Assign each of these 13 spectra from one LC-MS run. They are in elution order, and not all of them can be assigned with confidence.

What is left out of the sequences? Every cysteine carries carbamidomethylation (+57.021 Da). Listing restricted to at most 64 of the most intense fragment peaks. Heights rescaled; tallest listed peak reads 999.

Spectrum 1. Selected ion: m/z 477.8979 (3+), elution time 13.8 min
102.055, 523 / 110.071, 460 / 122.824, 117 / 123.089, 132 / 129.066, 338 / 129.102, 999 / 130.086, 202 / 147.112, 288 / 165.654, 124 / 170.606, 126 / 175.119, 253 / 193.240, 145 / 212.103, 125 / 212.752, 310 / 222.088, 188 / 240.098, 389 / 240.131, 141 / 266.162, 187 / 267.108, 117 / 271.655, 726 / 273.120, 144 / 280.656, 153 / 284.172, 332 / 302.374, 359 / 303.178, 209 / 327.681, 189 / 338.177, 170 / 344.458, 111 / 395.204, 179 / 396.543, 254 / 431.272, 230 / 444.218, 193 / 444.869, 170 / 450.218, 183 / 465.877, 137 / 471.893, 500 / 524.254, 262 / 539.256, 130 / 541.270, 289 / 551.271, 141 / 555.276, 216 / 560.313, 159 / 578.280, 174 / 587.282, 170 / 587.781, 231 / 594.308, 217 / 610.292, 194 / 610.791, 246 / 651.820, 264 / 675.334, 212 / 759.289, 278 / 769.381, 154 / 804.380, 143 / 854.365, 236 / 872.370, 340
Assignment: EDGRVAEDEKQR
Assignment confidence: almost certain, 99%
Other possibilities: -
Molecular formula: C56H94N20O24
Calculated monoisotopic mass: 1430.6750 Da
Source protein: Regulating synaptic membrane exocytosis protein 1 (Rims1, Q99NE5)
Location: 357-368
Precursor neutral mass: 1430.672 Da
Residues whose order the peaks leave open: G3-A6
Labelled peaks: 271.655: y4-H2O^2 | 102.055: a1 | 471.893: precursor-H2O^3 | 872.370: b8 | 651.820: y11^2 | 396.543: y10^3 | 175.119: y1 | 854.365: b8-H2O | 431.272: y3 | 594.308: y10^2 | 675.334: y5 | 303.178: y2 | 610.292: b6-H2O | 338.177: y5^2 | 560.313: y4 | 280.656: y4^2 | 804.380: y6 | 539.256: b5-H2O

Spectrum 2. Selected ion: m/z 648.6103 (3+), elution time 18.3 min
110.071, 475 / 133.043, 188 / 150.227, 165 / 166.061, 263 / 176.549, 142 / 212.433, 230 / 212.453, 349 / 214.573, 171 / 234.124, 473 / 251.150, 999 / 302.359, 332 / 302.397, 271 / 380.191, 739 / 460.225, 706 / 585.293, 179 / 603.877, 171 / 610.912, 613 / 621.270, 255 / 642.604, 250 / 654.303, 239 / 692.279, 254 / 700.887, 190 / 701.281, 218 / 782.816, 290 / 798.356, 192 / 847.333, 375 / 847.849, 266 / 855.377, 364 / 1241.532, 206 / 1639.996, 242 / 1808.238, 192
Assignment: LHEYCGGSGGAGGSGHGGGGGR
Assignment confidence: highly likely, 90%
Other possibilities: -
Molecular formula: C76H114N30O29S
Calculated monoisotopic mass: 1942.8089 Da
Precursor neutral mass: 1942.809 Da
Residues whose order the peaks leave open: G6-A11, G13-S14, G15-H16, G17-R22
Labelled peaks: 251.150: b2 | 380.191: b3 | 460.225: y6 | 610.912: y21^3 | 110.071: immonium H | 847.333: y20^2 | 855.377: y11 | 782.816: y19^2 | 847.849: y20^2+i | 621.270: y17^2 | 692.279: y18-H2O^2 | 642.604: precursor-H2O^3 | 654.303: y8 | 701.281: y18^2 | 1241.532: y17 | 798.356: y10 | 133.043: immonium C(cam)

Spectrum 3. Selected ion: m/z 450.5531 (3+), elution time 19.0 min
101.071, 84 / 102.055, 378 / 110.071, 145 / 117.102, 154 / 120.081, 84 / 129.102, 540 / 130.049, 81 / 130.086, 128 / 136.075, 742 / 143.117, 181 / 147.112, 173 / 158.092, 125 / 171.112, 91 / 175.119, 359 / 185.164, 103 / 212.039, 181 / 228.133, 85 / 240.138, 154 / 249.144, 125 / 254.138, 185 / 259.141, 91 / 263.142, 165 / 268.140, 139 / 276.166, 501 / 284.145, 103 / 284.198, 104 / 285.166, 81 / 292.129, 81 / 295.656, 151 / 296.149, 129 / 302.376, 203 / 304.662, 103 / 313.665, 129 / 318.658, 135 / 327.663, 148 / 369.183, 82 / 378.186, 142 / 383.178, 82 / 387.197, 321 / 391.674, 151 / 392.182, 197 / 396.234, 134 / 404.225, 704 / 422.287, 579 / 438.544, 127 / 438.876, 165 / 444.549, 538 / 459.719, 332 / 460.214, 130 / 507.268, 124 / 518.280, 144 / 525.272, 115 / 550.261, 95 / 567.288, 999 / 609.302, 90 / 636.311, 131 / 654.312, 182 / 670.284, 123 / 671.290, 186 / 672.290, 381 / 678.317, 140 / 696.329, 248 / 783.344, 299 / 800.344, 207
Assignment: (pyro)-QRKEEEYQTR
Assignment confidence: almost certain, 99%
Other possibilities: -
Molecular formula: C56H88N18O21
Calculated monoisotopic mass: 1348.6371 Da
Precursor neutral mass: 1348.637 Da
Residues whose order the peaks leave open: Q1-R2
Labelled peaks: 567.288: y4 | 136.075: immonium Y | 404.225: y3 | 444.549: precursor-H2O^3 | 276.166: y2 | 102.055: immonium E | 175.119: y1 | 387.197: y3-NH3 | 696.329: y5 | 392.182: b6^2 | 254.138: b4-H2O^2 | 654.312: b5 | 263.142: b4^2 | 327.663: b5^2 | 678.317: y5-H2O | 268.140: b2 | 318.658: b5-H2O^2 | 396.234: b3 | 636.311: b5-H2O | 158.092: y1-NH3 | 507.268: b4-H2O | 525.272: b4 | 284.145: y4^2 | 550.261: y4-NH3 | 259.141: y2-NH3 | 101.071: immonium Q | 383.178: b6-H2O^2 | 292.129: int. YQ

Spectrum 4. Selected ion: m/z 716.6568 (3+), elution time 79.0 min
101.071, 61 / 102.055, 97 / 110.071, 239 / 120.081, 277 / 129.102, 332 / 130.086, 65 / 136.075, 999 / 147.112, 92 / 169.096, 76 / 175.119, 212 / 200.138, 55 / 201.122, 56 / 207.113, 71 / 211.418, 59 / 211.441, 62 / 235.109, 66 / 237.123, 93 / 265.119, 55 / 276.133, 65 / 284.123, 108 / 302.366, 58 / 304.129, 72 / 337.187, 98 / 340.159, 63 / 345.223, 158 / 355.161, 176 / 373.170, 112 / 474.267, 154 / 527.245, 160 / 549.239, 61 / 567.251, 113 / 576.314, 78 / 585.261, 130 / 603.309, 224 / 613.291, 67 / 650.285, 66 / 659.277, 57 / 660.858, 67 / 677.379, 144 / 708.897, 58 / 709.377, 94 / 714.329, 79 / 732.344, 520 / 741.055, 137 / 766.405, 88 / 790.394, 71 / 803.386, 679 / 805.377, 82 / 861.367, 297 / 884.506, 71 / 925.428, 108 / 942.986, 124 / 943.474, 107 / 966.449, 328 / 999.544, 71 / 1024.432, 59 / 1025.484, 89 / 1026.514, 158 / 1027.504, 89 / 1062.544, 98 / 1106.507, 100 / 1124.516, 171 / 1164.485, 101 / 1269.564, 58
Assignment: TTHSSAFEYGTYAEEEGLR
Assignment confidence: almost certain, 99%
Other possibilities: -
Molecular formula: C93H134N24O35
Calculated monoisotopic mass: 2146.9443 Da
Source protein: Immunoglobulin superfamily member 3 (Igsf3, Q6ZQA6)
Location: 733-751
Precursor neutral mass: 2146.949 Da
Residues whose order the peaks leave open: T1-H3, S4-A6, F7-E8, G10-T11, A13-E14, G17-L18
Labelled peaks: 136.075: immonium Y | 803.386: y7 | 966.449: y8 | 861.367: b8 | 120.081: immonium F | 110.071: immonium H | 603.309: y5 | 175.119: y1 | 1124.516: y10 | 345.223: y3 | 474.267: y4 | 585.261: b6 | 567.251: b6-H2O | 1164.485: b11-H2O | 1106.507: y10-H2O | 102.055: immonium E | 237.123: int. TY-CO | 207.113: int. YA-CO | 235.109: int. YA | 340.159: b3 | 1024.432: b9 | 1269.564: y11-H2O | 265.119: int. TY

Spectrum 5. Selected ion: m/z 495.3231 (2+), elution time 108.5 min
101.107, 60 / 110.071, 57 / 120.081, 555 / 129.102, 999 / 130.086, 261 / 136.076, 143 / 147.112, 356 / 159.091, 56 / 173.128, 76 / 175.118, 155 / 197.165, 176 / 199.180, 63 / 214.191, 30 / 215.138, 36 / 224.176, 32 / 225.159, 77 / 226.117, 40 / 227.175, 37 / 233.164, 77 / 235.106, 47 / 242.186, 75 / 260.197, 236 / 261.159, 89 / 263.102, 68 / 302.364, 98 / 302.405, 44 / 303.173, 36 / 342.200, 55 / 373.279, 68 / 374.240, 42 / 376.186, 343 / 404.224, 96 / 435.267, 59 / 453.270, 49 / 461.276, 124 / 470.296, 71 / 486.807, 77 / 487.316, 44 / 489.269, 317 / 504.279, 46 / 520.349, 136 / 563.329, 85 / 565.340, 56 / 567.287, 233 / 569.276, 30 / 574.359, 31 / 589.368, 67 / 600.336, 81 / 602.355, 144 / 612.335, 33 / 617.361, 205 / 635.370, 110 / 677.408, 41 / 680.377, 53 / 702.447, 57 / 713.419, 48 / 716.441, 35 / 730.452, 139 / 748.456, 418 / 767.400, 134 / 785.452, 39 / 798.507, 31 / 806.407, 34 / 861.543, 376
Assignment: KLLDFLIK
Assignment confidence: highly likely, 95%
Other possibilities: KLLDFILK - less likely, 5%
Mass alone cannot separate the I and L versions.
Molecular formula: C49H84N10O11
Calculated monoisotopic mass: 988.6321 Da
Precursor neutral mass: 988.632 Da
Residues whose order the peaks leave open: none
Labelled peaks for the first candidate: 129.102: y1-H2O | 120.081: immonium F | 748.456: y6 | 861.543: y7 | 147.112: y1 | 376.186: int. LDF | 489.269: int. LLDF | 130.086: y1-NH3 | 260.197: y2 | 617.361: b5 | 730.452: b6 | 520.349: y4 | 635.370: y5 | 261.159: int. FL | 600.336: b5-NH3 | 233.164: int. FL-CO | 486.807: precursor-NH3^2 | 225.159: b2-NH3 | 242.186: b2 | 470.296: b4 | 373.279: y3 | 263.102: int. DF | 589.368: a5 | 199.180: int. LL-CO | 101.107: a1 | 702.447: a6 | 342.200: int. LLD | 453.270: b4-NH3 | 713.419: b6-NH3 | 235.106: int. DF-CO | 487.316: precursor-NH3^2+i | 374.240: int. FLI | 227.175: int. LL | 224.176: b2-H2O | 214.191: a2

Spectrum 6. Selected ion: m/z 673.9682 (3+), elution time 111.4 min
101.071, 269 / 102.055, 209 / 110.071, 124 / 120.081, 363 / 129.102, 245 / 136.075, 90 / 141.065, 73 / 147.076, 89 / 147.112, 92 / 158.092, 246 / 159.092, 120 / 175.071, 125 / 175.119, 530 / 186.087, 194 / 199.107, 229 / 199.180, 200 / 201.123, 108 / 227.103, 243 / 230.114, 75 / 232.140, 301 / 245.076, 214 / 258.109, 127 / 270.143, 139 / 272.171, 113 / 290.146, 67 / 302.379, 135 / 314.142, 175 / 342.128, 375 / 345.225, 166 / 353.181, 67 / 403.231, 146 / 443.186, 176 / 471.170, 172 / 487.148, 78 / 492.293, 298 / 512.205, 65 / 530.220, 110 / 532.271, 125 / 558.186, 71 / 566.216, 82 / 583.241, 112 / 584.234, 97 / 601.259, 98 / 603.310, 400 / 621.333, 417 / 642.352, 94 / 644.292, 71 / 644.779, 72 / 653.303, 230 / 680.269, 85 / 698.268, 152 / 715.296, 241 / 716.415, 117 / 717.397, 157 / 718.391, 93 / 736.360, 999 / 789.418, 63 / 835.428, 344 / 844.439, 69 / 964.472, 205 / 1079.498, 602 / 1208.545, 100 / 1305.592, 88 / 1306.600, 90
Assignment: NAQESANPEDEVDEFLGR
Assignment confidence: almost certain, 99%
Other possibilities: -
Molecular formula: C83H126N24O35
Calculated monoisotopic mass: 2018.8817 Da
Precursor neutral mass: 2018.883 Da
Residues whose order the peaks leave open: N1-A2
Labelled peaks: 736.360: y6 | 1079.498: y9 | 175.119: y1 | 621.333: y5 | 342.128: int. PED | 120.081: immonium F | 835.428: y7 | 232.140: y2 | 492.293: y4 | 101.071: immonium Q | 158.092: a2 | 227.103: int. PE | 715.296: b7 | 653.303: y11^2 | 199.107: int. PE-CO | 245.076: int. ED | 102.055: immonium E | 964.472: y8 | 186.087: b2 | 443.186: b4 | 314.142: b3 | 471.170: int. PEDE | 345.225: y3 | 698.268: b7-NH3 | 258.109: int. QE | 583.241: b6-H2O | 530.220: b5 | 1208.545: y10 | 601.259: b6 | 584.234: b6-NH3 | 1306.600: y11+i | 1305.592: y11 | 230.114: int. QE-CO | 644.292: y11-H2O^2 | 512.205: b5-H2O

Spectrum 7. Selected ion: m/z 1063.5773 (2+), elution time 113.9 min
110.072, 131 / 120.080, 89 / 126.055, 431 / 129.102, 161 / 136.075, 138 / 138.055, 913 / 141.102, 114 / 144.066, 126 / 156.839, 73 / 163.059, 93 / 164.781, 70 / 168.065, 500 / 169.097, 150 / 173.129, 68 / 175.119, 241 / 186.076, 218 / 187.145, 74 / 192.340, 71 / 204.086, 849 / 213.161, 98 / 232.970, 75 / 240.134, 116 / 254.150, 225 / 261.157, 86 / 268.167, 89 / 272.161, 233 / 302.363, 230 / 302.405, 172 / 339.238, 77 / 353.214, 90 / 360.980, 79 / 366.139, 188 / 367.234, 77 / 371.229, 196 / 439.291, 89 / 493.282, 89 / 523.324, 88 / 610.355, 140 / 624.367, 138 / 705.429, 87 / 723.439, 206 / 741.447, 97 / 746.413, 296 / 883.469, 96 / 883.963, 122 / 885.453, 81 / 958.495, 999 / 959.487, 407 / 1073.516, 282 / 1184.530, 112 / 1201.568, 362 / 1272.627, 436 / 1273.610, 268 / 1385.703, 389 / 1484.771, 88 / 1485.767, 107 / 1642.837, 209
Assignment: IGTIVGTVLAQDPDSANSLVR
Assignment confidence: almost certain, 99%
Other possibilities: -
Molecular formula: C91H156N26O32
Calculated monoisotopic mass: 2125.1379 Da
Precursor neutral mass: 2125.140 Da
Residues whose order the peaks leave open: I1-T3, I4-V5, G6-T7, P13-D14, S15-V20
Labelled peaks: 958.495: y9 | 1272.627: y12 | 959.487: y9+i | 1385.703: y13 | 1201.568: y11 | 746.413: y7 | 1073.516: y10 | 1273.610: y12+i | 175.119: y1 | 272.161: b3 | 254.150: b3-H2O | 1642.837: y16 | 723.439: b8-H2O | 371.229: int. GTIV | 624.367: b7-H2O | 1485.767: y14+i | 741.447: b8 | 523.324: b6-H2O | 1484.771: y14 | 367.234: b4-H2O

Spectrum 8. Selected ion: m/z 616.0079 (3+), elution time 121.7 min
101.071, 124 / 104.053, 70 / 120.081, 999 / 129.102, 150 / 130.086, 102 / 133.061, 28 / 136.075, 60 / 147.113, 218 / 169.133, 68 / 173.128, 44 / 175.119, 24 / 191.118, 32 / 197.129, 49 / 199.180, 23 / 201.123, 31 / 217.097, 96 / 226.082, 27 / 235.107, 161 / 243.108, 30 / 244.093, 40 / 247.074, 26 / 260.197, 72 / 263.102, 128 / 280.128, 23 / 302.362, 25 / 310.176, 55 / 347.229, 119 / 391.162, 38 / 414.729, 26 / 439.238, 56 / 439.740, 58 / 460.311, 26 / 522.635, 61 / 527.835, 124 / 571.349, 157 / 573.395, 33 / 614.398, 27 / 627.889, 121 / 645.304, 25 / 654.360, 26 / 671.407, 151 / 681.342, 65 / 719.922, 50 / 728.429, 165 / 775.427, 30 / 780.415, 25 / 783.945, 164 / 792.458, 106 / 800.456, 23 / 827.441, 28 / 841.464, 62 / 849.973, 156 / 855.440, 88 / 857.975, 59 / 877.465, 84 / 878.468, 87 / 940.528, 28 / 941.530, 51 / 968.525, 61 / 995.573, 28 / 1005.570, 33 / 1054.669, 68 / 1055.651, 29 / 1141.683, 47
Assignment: FDQNSLSPIRDIISLK
Assignment confidence: almost certain, 99%
Other possibilities: -
Molecular formula: C82H136N22O26
Calculated monoisotopic mass: 1844.9996 Da
Precursor neutral mass: 1845.002 Da
Residues whose order the peaks leave open: P8-D11
Labelled peaks: 120.081: immonium F | 147.113: y1 | 728.429: y13^2 | 783.945: y14-NH3^2 | 235.107: a2 | 571.349: y10^2 | 849.973: y15^2 | 671.407: y12^2 | 129.102: y1-H2O | 263.102: b2 | 527.835: y9^2 | 101.071: immonium Q | 627.889: y11^2 | 347.229: y3 | 792.458: y14^2 | 130.086: y1-NH3 | 260.197: y2 | 1054.669: y9 | 719.922: y13-NH3^2 | 1141.683: y10 | 173.128: int. SL-CO | 244.093: int. DQ | 391.162: b3 | 573.395: y5 | 201.123: int. SL | 243.108: int. QN | 460.311: y4

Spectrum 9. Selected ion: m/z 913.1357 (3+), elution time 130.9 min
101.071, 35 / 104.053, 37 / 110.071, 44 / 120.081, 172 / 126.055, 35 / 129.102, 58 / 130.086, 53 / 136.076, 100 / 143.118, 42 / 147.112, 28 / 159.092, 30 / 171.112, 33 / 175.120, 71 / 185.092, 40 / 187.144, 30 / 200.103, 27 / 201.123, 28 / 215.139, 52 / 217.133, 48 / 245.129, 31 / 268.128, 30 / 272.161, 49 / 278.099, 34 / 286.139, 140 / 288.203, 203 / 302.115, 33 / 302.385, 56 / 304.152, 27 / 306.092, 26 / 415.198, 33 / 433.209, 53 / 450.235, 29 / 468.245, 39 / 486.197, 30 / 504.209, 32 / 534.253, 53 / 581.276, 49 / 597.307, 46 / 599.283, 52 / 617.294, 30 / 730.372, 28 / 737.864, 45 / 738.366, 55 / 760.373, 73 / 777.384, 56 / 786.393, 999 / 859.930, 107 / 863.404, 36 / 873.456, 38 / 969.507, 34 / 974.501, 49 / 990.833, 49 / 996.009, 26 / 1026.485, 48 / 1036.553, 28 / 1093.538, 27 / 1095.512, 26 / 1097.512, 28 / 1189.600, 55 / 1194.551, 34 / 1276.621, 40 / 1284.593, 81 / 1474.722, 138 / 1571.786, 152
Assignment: TTTMSILTGLFPPTSGSATIYGHDIR
Assignment confidence: highly likely, 90%
Other possibilities: -
Molecular formula: C121H193N31O39S
Calculated monoisotopic mass: 2736.3793 Da
Precursor neutral mass: 2736.385 Da
Residues whose order the peaks leave open: M4-L10, P13-T14, G16-A18, G22-D24
Labelled peaks: 786.393: y15^2 | 288.203: y2 | 120.081: immonium F | 1571.786: y15 | 286.139: b3-H2O | 1474.722: y14 | 859.930: y16^2 | 136.076: immonium Y | 760.373: y6 | 175.120: y1 | 777.384: y15-H2O^2 | 738.366: y14^2+i | 1189.600: y11 | 433.209: int. TMSI | 215.139: int. LT | 272.161: int. LTG | 974.501: y8 | 217.133: int. FP-CO | 597.307: y5 | 737.864: y14^2 | 110.071: immonium H | 143.118: int. GL-CO | 185.092: b2-H2O | 1276.621: y12 | 873.456: y7 | 104.053: immonium M | 171.112: int. GL | 504.209: b5-H2O | 245.129: int. FP | 187.144: int. LT-CO | 617.294: b6-H2O | 201.123: int. SI | 730.372: b7-H2O | 304.152: b3

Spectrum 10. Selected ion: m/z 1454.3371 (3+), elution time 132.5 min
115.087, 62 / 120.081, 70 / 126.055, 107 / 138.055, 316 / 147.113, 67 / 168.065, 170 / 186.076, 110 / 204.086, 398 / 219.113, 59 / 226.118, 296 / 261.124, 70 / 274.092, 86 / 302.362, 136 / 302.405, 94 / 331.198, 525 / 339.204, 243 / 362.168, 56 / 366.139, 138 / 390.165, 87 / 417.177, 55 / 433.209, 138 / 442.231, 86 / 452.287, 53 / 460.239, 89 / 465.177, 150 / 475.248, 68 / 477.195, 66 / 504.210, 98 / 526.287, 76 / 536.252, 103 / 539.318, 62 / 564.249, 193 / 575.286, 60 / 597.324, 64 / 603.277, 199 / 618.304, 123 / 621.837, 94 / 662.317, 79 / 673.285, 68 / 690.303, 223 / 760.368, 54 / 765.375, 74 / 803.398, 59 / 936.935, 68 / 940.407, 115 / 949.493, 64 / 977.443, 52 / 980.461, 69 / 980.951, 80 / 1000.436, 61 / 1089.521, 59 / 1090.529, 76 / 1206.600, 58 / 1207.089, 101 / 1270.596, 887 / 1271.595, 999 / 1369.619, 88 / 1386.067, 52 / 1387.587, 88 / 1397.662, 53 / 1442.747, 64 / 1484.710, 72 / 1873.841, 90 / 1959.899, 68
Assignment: FAMDVPVSELAETDENSDPQIISPYENVPSSSFFSAEPSK
Assignment confidence: highly likely, 90%
Other possibilities: -
Molecular formula: C192H286N44O70S
Calculated monoisotopic mass: 4359.9893 Da
Source protein: Ankyrin-2 (Ank2, Q8C8R3)
Location: 2861-2900
Precursor neutral mass: 4359.989 Da
Residues whose order the peaks leave open: F1-A2, M3-D4, P6-V7, S8-L10, A11-I22, P24-V28, P29-F33, S35-A36, P38-S39
Labelled peaks: 1271.595: b12-H2O | 1270.596: y12 | 331.198: y3 | 226.118: int. PQ | 339.204: int. PQI | 603.277: int. PYENV | 564.249: b5 | 465.177: b4 | 618.304: y6 | 536.252: a5 | 504.210: int. PYEN | 460.239: y4 | 390.165: int. PYE | 442.231: y4-H2O | 980.951: y18^2+i | 1090.529: b10+i | 526.287: int. PVSEL | 765.375: y7 | 120.081: immonium F | 261.124: int. PY | 980.461: y18^2 | 1959.899: y18 | 936.935: y17^2 | 147.113: y1 | 477.195: int. SPYE | 597.324: int. PVSELA | 539.318: int. PQIIS | 219.113: b2 | 1089.521: b10 | 417.177: int. AMDV | 760.368: b7 | 452.287: int. PQII

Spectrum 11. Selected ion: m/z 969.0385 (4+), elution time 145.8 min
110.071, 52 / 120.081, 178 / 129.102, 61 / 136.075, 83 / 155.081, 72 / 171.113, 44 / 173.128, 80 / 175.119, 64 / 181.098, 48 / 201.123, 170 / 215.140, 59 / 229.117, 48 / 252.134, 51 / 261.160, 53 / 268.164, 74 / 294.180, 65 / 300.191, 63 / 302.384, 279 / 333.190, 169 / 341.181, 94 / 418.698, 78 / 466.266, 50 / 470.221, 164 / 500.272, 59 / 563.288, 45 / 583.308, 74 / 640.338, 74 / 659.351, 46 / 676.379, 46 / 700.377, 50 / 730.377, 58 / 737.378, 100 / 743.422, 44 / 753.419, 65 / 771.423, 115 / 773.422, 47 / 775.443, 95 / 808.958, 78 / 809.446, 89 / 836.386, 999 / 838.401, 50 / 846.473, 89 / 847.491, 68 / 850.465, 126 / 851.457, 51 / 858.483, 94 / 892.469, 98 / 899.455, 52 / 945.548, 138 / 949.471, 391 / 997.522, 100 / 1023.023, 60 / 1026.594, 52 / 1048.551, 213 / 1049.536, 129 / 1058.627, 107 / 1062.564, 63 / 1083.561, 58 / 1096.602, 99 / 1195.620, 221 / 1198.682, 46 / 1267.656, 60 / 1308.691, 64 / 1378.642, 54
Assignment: SLVEATGIPSQHILVAVLPGLPTAAELFVLPYQDGTR
Assignment confidence: highly likely, 90%
Other possibilities: -
Molecular formula: C178H286N44O52
Calculated monoisotopic mass: 3872.1088 Da
Source protein: VPS10 domain-containing receptor SorCS1 (Sorcs1, Q9JLC4)
Location: 1007-1043
Precursor neutral mass: 3872.125 Da
Residues whose order the peaks leave open: S1-L2, E4-A5, T6-I8, P9-Q11, H12-V15, P19-E26, P31-D34, G35-T36
Labelled peaks: 836.386: y7 | 949.471: y8 | 1195.620: y10 | 1048.551: y9 | 120.081: immonium F | 201.123: b2 | 333.190: y3 | 470.221: int. PTAAE | 850.465: b9-H2O | 771.423: b8 | 858.483: b17^2 | 341.181: int. PTAA | 809.446: b16^2+i | 136.075: immonium Y | 173.128: a2 | 418.698: y7^2 | 808.958: b16^2 | 640.338: b7-H2O | 268.164: int. GIP | 583.308: b6-H2O | 155.081: int. PG | 753.419: b8-H2O | 1308.691: y11 | 175.119: y1 | 300.191: b3 | 1023.023: y19^2 | 500.272: b5 | 1083.561: b11 | 261.160: int. LF | 110.071: immonium H | 851.457: b9-H2O+i | 466.266: int. PGLPT | 229.117: int. VE | 773.422: b15^2 | 676.379: int. PSQHIL | 563.288: int. PSQHI | 171.113: int. GI | 743.422: a8

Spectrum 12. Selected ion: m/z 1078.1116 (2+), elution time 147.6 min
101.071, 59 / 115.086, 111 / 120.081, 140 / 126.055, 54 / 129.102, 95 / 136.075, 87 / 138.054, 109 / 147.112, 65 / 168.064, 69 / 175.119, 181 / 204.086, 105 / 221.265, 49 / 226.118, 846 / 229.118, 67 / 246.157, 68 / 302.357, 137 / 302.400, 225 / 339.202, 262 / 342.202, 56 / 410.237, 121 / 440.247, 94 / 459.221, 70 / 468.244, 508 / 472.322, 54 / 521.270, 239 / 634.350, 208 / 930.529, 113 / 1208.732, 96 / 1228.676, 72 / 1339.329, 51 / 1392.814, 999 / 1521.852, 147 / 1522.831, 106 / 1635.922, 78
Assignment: (pyro)-QALPQLEPSPSPSALLALLAR
Assignment confidence: highly likely, 90%
Other possibilities: -
Molecular formula: C98H163N25O29
Calculated monoisotopic mass: 2154.2049 Da
Precursor neutral mass: 2154.209 Da
Residues whose order the peaks leave open: Q1-L3, P4-Q5, P8-S9, P10-A17
Labelled peaks: 1392.814: y14 | 468.244: int. PQLE | 339.202: int. LPQ | 521.270: b5 | 634.350: b6 | 175.119: y1 | 1521.852: y15 | 410.237: int. ALPQ | 930.529: y18^2 | 1522.831: y15+i | 1208.732: y12 | 246.157: y2 | 101.071: immonium Q | 472.322: y4

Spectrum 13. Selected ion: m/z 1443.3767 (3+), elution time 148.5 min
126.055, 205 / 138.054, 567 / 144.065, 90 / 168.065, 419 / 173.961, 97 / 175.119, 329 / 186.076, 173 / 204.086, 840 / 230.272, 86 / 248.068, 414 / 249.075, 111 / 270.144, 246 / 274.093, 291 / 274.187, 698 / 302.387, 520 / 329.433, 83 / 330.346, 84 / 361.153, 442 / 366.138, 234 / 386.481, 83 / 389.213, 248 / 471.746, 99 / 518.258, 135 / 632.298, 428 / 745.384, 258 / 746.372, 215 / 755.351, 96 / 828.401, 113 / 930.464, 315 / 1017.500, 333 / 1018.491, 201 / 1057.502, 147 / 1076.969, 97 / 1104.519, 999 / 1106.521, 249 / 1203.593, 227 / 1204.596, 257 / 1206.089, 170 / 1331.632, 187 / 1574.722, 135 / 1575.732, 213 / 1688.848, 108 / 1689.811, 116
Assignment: SCILNGTVLLDMHANTIEEIADMVLDQQVSSGQLNEDVR
Assignment confidence: about even, 45%
Other possibilities: SCILNGTVLLDMHANTLEEIADMVLDQQVSSGQLNEDVR - about even, 45%
Mass alone cannot separate the I and L versions.
Precursor neutral mass: 4327.108 Da
Labelled peaks for the first candidate: 1104.519: y10 | 274.187: y2 | 361.153: b3 | 632.298: y5 | 248.068: b2 | 1017.500: y9 | 175.119: y1 | 930.464: y8 | 745.384: y6 | 1204.596: y11+i | 389.213: y3 | 1203.593: y11 | 1575.732: y14+i | 1018.491: y9+i | 1331.632: y12 | 1206.089: b22^2 | 518.258: y4 | 1574.722: y14 | 828.401: b8-NH3 | 249.075: b2+i

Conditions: The study's record names Mus musculus and Rattus norvegicus. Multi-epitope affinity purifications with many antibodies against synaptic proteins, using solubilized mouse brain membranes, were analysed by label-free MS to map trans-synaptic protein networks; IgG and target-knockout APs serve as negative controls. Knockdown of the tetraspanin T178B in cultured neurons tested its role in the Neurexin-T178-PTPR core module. Recorded for this sample: material: brain membrane fraction; treatment: none (input membranes); method: Q Exactive HF-X, HCD top25. Digestion enzyme: trypsin. Fragmented by HCD.